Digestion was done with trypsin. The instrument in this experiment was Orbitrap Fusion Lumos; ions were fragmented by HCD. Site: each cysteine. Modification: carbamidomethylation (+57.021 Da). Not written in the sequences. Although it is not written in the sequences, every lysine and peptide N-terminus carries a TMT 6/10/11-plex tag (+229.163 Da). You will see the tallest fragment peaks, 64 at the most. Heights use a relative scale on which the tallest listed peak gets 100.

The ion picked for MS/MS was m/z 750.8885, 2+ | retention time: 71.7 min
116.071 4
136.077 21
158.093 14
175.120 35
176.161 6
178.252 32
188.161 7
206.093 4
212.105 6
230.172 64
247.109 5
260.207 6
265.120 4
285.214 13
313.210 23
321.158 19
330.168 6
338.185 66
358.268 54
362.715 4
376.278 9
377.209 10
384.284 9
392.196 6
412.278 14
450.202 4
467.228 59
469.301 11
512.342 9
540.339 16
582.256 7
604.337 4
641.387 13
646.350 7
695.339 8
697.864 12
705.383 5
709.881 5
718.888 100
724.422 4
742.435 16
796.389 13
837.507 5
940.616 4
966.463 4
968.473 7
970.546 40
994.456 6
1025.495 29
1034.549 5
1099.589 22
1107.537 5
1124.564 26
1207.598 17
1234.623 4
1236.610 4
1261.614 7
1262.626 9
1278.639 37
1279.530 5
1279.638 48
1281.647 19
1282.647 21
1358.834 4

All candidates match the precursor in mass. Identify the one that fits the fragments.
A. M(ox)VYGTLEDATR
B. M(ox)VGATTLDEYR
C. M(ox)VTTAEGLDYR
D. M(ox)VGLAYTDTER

Answer: B

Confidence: 0.99
Assignments:
| m/z | ion |
|---|---|
| 175.120 | y1 +R |
| 338.185 | y2 +Y |
| 467.228 | y3 +E |
| 582.256 | y4 +D |
| 695.339 | y5 +L |
| 796.389 | y6 +T |
| 968.473 | y8 +AT |
| 1025.495 | y9 +G |
| 1124.564 | y10 +V |
| 377.209 | b1 +M(ox) |
| 604.337 | b4 +VGA |
| 705.383 | b5 +T |
| 1034.549 | b8 +TLD |
| 158.093 | y1-17 |
| 321.158 | y2-17 |
| 450.202 | y3-17 |
| 1107.537 | y10-17 |
| 412.278 | b2-64 |
| 469.301 | b3-64 |
| 540.339 | b4-64 |
| 641.387 | b5-64 |
| 742.435 | b6-64 |
| 970.546 | b8-64 |
| 1099.589 | b9-64 |
| 718.888 | precursor-64^2 |
| 330.168 | internal TLD |
| 136.077 | Imm-Y |
| 230.172 | cleaved tag |